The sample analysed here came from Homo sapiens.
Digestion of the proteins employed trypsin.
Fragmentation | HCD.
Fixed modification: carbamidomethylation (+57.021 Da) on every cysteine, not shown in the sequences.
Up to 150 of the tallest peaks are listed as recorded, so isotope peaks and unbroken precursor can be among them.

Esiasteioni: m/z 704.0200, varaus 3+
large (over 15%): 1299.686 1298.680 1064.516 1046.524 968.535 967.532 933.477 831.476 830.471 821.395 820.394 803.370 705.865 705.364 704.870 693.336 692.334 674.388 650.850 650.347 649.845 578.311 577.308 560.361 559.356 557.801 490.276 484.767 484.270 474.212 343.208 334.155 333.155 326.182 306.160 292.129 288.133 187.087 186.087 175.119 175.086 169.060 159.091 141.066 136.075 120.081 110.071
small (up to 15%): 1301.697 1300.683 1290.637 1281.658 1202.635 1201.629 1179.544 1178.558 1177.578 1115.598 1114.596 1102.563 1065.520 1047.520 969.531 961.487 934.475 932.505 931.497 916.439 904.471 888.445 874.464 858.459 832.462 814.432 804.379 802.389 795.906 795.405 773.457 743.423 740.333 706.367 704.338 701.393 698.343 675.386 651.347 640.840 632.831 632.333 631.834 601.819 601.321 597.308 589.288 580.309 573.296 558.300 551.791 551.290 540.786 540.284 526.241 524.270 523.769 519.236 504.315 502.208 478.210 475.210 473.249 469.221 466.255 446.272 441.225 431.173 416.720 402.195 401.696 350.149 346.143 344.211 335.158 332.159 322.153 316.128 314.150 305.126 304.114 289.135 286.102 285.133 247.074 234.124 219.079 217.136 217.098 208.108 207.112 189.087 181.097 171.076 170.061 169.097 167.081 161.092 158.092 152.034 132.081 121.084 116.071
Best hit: TSDLRKMVDMLQDSFPAR (99%)
Modifications: none
Molecular formula: C89H148N26O29S2
Explained intensity: 33%
Backbone bonds with an ion: 14 of 17
Source protein: Retinaldehyde-binding protein 1 (RLBP1, P12271)
Position in protein: 217-234
Organism: Homo sapiens
Residues the ladder does not order: T1-S2, L4-R5, P16-A17
Ion assignments: 175.12 y1, 343.21 y3, 490.28 y4, 577.31 y5, 692.33 y6, 820.39 y7, 933.48 y8, 1064.52 y9, 1179.54 y10, 961.49 y16^2+, 189.09 b2, 304.11 b3, 573.30 b5, 701.39 b6, 416.72 b7^2+, 931.50 b8, 466.26 b8^2+, 1046.52 b9, 523.77 b9^2+, 1177.58 b10, 589.29 b10^2+, 158.09 y1-NH3, 326.18 y3-NH3, 473.25 y4-NH3, 802.39 y7-H2O, 803.37 y7-NH3, 401.70 y7-H2O^2+, 171.08 b2-H2O, 286.10 b3-H2O, 161.09 a2, 698.34 precursor-NH3^3+, 314.15 internal-SFP-H2O, 332.16 internal-SFP, 346.14 internal-MVD, 120.08 imm(F), 121.08 imm(F) 13C, 344.21 y3 13C, 402.20 y7-H2O^2+ 13C, 524.27 b9^2+ 13C, 578.31 y5 13C, 693.34 y6 13C, 804.38 y7-NH3 13C, 821.40 y7 13C, 932.51 b8 13C, 934.48 y8 13C, 1047.52 b9 13C, 1065.52 y9 13C